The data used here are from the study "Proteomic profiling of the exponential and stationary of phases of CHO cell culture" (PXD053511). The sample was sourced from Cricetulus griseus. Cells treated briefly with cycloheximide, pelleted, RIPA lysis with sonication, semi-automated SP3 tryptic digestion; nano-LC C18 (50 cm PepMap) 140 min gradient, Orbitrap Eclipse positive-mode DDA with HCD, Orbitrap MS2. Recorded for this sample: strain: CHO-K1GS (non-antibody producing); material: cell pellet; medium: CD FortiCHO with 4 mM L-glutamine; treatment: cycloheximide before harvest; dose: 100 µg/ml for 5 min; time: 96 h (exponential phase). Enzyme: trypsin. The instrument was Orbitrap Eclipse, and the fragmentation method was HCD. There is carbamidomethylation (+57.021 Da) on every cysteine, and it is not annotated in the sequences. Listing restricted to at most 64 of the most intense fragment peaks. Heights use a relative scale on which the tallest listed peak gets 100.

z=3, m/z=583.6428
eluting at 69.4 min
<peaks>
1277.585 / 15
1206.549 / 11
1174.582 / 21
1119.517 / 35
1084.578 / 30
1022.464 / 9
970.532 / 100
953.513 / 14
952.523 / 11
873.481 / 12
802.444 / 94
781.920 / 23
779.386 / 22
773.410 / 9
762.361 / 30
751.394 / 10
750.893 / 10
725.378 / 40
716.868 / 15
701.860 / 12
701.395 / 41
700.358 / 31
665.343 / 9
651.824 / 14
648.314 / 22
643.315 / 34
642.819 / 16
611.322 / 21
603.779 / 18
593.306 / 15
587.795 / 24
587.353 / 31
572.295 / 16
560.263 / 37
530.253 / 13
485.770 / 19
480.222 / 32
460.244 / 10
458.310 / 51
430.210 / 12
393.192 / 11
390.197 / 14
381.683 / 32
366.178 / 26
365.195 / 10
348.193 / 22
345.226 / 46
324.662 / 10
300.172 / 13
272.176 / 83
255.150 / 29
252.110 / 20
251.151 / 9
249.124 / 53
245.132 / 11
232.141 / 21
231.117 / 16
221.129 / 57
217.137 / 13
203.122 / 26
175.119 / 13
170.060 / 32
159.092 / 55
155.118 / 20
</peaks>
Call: WIDIHNPATNEIIGR
Est. probability: 99%
Monoisotopic mass: 1747.9006 Da; Error: +3.4 ppm; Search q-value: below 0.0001; Protein match: Methylmalonate-semialdehyde/malonate-semialdehyde dehydrogenase [acylating], mitochondrial (Aldh6a1, A0A8C2N1P2); Position in protein: 57-71; Species: Cricetulus griseus; Order not fixed by the main ion series: D3-I4
Peak identities: 970.53 is y9, 802.44 is y7, 272.18 is a2, 159.09 is immonium W, 458.31 is y4, 345.23 is y3, 701.40 is y6, 725.38 is y13 2+, 480.22 is int DIHN, 381.68 is b6-NH3 2+, 587.35 is y5, 1084.58 is y10, 762.36 is b6-NH3, 366.18 is int DIH, 781.92 is y14 2+, 779.39 is b6, 232.14 is y2, 611.32 is y11 2+, 252.11 is int HN, 485.77 is y9 2+, 716.87 is y13-NH3 2+, 390.20 is b6 2+, 953.51 is y9-NH3, 175.12 is y1, 300.17 is b2, 430.21 is b7-NH3 2+, 873.48 is y8, 952.52 is y9-H2O, 751.39 is a6, 365.20 is int IHN, 251.15 is int IH, 773.41 is y14-NH3 2+, 665.34 is b5
Probable second peptide in the scan: VMLMASPSMEDLYHK, charge 3, m/z 584.61; its peaks: 231.12 is b2, 1022.46 is y8, 1119.52 is y9, 1206.55 is y10, 1277.59 is y11